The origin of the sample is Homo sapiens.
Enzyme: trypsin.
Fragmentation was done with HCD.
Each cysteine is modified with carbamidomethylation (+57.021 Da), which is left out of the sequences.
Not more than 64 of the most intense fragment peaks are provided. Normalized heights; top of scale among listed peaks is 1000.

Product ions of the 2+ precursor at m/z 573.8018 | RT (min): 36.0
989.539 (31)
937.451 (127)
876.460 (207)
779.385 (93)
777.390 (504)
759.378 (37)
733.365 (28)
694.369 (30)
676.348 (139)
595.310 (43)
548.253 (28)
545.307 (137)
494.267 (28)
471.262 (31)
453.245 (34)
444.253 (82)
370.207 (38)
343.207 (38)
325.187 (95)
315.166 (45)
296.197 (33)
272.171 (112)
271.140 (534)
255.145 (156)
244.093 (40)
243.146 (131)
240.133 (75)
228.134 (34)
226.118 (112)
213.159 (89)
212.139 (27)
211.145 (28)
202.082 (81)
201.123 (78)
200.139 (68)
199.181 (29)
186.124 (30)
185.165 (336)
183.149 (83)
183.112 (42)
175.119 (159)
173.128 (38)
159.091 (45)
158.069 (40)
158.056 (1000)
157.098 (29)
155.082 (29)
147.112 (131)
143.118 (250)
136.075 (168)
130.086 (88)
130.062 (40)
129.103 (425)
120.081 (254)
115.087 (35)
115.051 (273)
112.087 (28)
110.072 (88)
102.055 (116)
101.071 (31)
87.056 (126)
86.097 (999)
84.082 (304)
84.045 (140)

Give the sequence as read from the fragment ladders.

In neutral form, the 2+ precursor at m/z 573.8018 has a mass of 1145.589 Da.

Beginning at water plus a proton (19.018), read the y ions from the C-terminus:
y1 175.119: +156.101 = R
y2 272.171: +97.052 = P
y3 343.207: +71.036 = A
y4 444.253: +101.046 = T
y5 545.307: +101.054 = T
y6 676.348: +131.041 = M
y7 777.390: +101.042 = T
y8 876.460: +99.070 = V
y9 989.539: +113.079 = L/I
The last y ion falls 157.06 short of MH+, which corresponds to N with the terminal +43.01

Reading the b ions from the N-terminus, with a proton (1.007) as the start:
b1 158.056: +157.049 = N with the terminal +43.01
b2 271.140: +113.084 = L/I
b3 370.207: +99.067 = V
b4 471.262: +101.055 = T

Result: (carb)-NLVTMTTAPR, 1145.586 Da (calculated). The steps do not tell L from I, so the letters chosen there are not shown by the ladders.

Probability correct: 0.99
Ion assignments:
175.119  y1
272.171  y2
343.207  y3
444.253  y4
545.307  y5
676.348  y6
777.390  y7
876.460  y8
989.539  y9
158.056  b1
271.140  b2
370.207  b3
471.262  b4
255.145  y2-NH3
759.378  y7-H2O
453.245  b4-H2O
130.062  a1
243.146  a2
173.128  internal VT-CO
183.112  internal VT-H2O
185.165  internal LV-CO
201.123  internal VT
213.159  internal LV
86.097  imm(L/I)
87.056  imm(N)
112.087  imm(R-NH3)